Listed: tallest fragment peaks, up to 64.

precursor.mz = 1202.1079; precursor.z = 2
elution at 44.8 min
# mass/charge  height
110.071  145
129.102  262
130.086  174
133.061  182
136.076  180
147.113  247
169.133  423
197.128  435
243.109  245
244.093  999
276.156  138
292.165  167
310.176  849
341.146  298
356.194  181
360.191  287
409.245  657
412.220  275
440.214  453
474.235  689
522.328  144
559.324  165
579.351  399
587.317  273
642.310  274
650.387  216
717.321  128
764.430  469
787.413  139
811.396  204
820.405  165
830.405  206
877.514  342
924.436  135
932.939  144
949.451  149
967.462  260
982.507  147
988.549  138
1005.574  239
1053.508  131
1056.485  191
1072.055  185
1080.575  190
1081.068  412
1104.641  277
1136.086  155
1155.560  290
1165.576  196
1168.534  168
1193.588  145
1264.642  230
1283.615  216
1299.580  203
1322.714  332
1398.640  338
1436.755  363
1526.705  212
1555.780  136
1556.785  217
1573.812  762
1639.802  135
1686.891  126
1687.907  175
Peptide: DQPVYNIHNSMVQLNAGIVYK
Chance of being right: 0.99
Modified residues: none
Molecular formula: C107H167N29O32S
Monoisotopic mass: 2402.2053 Da
Cleavages seen: 18 of 20
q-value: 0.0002
Observed mass: 2402.201 Da
Order taken from the database: D1-Q2, Y5-N6
Matched peaks:
- imm H, 110.071
- y1-H2O, 129.102
- y1-NH3, 130.086
- imm Y, 136.076
- y1, 147.113
- PV-CO internal, 169.133
- PV internal, 197.128
- NAG internal, 243.109
- b2, 244.093
- y2-H2O, 292.165
- y2, 310.176
- b3, 341.146
- QLN internal, 356.194
- PVY internal, 360.191
- y3, 409.245
- a4, 412.220
- b4, 440.214
- PVYN internal, 474.235
- y4, 522.328
- y5, 579.351
- PVYNI internal, 587.317
- y6, 650.387
- b6, 717.321
- y7, 764.430
- y14(2+), 787.413
- b14-H2O(2+), 811.396
- b14(2+), 820.405
- b7, 830.405
- y8, 877.514
- b17-NH3(2+), 932.939
- b8-H2O, 949.451
- b8, 967.462
- y17(2+), 982.507
- y9-NH3, 988.549
- y9, 1005.574
- y19-NH3(2+), 1072.055
- y19(2+), 1080.575
- y19(2+) 13C, 1081.068
- y10, 1104.641
- y20-NH3(2+), 1136.086
- b10, 1168.534
- parent-NH3(2+), 1193.588
- b11, 1299.580
- y12, 1322.714
- b12, 1398.640
- y13, 1436.755
- b13, 1526.705
- y14-NH3, 1556.785
- y14, 1573.812
- b14, 1639.802
- y15, 1686.891
- y15 13C, 1687.907

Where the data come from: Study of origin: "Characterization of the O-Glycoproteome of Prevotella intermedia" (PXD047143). Organism: Prevotella intermedia ATCC 25611 = DSM 20706. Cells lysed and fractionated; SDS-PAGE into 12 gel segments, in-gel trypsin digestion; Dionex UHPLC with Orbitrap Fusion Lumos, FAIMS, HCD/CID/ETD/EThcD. Sample conditions: strain: ATCC 25611. Digestion enzyme: trypsin. Analysis was carried out on Orbitrap Fusion Lumos.